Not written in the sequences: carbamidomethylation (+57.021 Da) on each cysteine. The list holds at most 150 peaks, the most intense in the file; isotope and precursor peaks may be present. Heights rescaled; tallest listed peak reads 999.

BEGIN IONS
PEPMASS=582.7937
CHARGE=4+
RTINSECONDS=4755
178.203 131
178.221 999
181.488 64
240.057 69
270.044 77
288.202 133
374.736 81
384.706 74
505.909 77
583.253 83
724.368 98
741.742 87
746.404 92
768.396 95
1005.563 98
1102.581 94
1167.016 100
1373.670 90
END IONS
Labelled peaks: 288.20 (y2+), 768.40 (y6+), 384.71 (y6++)
Putative IDs:
1. GTAYVGFHGGLWQSVHIDDLR, 0.60
2. other, 0.40
Neutral mass: 2327.146 Da

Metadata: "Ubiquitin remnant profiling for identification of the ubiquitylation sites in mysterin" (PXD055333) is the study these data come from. Species: Homo sapiens. Enzyme: trypsin. Note that the data were acquired on Orbitrap Fusion Lumos with HCD fragmentation.